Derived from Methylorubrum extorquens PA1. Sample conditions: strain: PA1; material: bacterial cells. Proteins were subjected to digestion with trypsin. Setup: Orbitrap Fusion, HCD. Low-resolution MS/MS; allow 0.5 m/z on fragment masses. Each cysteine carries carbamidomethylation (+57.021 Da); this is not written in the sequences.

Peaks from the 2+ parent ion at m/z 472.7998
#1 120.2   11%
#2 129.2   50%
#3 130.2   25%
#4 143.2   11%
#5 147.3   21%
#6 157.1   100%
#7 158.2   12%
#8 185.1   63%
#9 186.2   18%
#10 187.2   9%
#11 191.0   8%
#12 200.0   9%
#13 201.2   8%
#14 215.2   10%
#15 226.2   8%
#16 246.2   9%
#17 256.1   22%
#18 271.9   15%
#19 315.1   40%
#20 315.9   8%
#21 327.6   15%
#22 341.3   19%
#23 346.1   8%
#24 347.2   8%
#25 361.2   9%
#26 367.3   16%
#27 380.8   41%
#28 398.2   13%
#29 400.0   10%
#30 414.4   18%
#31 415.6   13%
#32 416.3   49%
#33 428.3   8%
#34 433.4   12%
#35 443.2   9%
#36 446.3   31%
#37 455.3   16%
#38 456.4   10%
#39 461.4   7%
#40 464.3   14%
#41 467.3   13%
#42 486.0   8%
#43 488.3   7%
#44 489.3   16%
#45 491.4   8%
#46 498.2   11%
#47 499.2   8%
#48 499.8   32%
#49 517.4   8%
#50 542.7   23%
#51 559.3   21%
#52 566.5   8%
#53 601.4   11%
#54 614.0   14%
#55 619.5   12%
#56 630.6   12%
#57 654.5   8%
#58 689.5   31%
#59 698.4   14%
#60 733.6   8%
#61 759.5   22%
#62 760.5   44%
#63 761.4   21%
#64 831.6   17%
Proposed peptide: LAAFKVPAK
Probability: 99%
Close rivals: none
Modifications: none; Matched intensity: 48%; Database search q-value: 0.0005; Measured neutral mass: 943.585 Da
Matched peaks:
#1 120.2   11% = F immonium
#2 129.2   50% = y1-H2O
#3 130.2   25% = n/a
#4 143.2   11% = n/a
#5 147.3   21% = y1
#6 157.1   100% = a2
#7 158.2   12% = n/a
#8 185.1   63% = b2
#9 186.2   18% = n/a
#10 187.2   9% = n/a
#11 191.0   8% = n/a
#12 200.0   9% = n/a
#13 201.2   8% = n/a
#14 215.2   10% = n/a
#15 226.2   8% = n/a
#16 246.2   9% = n/a
#17 256.1   22% = b3
#18 271.9   15% = y5²⁺
#19 315.1   40% = y3
#20 315.9   8% = n/a
#21 327.6   15% = n/a
#22 341.3   19% = n/a
#23 346.1   8% = n/a
#24 347.2   8% = n/a
#25 361.2   9% = n/a
#26 367.3   16% = n/a
#27 380.8   41% = y7²⁺
#28 398.2   13% = n/a
#29 400.0   10% = n/a
#30 414.4   18% = y4
#31 415.6   13% = n/a
#32 416.3   49% = y8²⁺
#33 428.3   8% = n/a
#34 433.4   12% = n/a
#35 443.2   9% = n/a
#36 446.3   31% = n/a
#37 455.3   16% = n/a
#38 456.4   10% = n/a
#39 461.4   7% = n/a
#40 464.3   14% = n/a
#41 467.3   13% = n/a
#42 486.0   8% = n/a
#43 488.3   7% = n/a
#44 489.3   16% = n/a
#45 491.4   8% = n/a
#46 498.2   11% = n/a
#47 499.2   8% = n/a
#48 499.8   32% = n/a
#49 517.4   8% = n/a
#50 542.7   23% = n/a
#51 559.3   21% = n/a
#52 566.5   8% = n/a
#53 601.4   11% = n/a
#54 614.0   14% = n/a
#55 619.5   12% = n/a
#56 630.6   12% = b6
#57 654.5   8% = n/a
#58 689.5   31% = y6
#59 698.4   14% = n/a
#60 733.6   8% = n/a
#61 759.5   22% = n/a
#62 760.5   44% = y7
#63 761.4   21% = y7 M+1
#64 831.6   17% = y8